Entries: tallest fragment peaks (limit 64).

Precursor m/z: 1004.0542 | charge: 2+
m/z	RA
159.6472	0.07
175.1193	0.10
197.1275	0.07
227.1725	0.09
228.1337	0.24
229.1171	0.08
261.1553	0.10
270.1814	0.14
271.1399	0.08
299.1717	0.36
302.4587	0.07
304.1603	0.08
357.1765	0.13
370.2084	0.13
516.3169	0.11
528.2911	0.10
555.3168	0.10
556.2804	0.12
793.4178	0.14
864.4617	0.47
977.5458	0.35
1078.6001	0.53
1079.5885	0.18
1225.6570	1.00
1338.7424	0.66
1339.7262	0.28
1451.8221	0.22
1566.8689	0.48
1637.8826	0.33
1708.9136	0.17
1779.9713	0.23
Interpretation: VQAAADLLFTIANYLVER - almost certain, 99%
Molecular formula: C92H147N23O27; Calculated mass: 2006.0837 Da; Precursor error: +5.1 ppm; Intensity explained: 82%; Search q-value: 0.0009; Protein's organism: Pseudoramibacter alactolyticus; Order not shown by the fragments: V1-Q2, N13-Y14, L15-V16
Annotation: 175.12 -> y1, 228.13 -> b2, 229.12 -> internal DL, 271.14 -> internal QAA, 299.17 -> b3, 304.16 -> y2, 370.21 -> b4, 516.32 -> y4, 556.28 -> b6, 793.42 -> y6, 864.46 -> y7, 977.55 -> y8, 1078.60 -> y9, 1225.66 -> y10, 1338.74 -> y11, 1451.82 -> y12, 1566.87 -> y13, 1637.88 -> y14, 1708.91 -> y15, 1779.97 -> y16

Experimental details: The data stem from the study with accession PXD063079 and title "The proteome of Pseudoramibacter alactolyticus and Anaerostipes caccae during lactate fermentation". Organisms in this study: Anaerostipes caccae and Pseudoramibacter alactolyticus. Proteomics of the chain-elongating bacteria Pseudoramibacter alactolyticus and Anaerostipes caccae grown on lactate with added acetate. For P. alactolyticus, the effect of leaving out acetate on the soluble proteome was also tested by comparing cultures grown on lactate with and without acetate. Recorded for this sample: material: cells; time: mid-exponential phase. The digestion used trypsin. MS2 spectra: HCD, acquired on Q Exactive.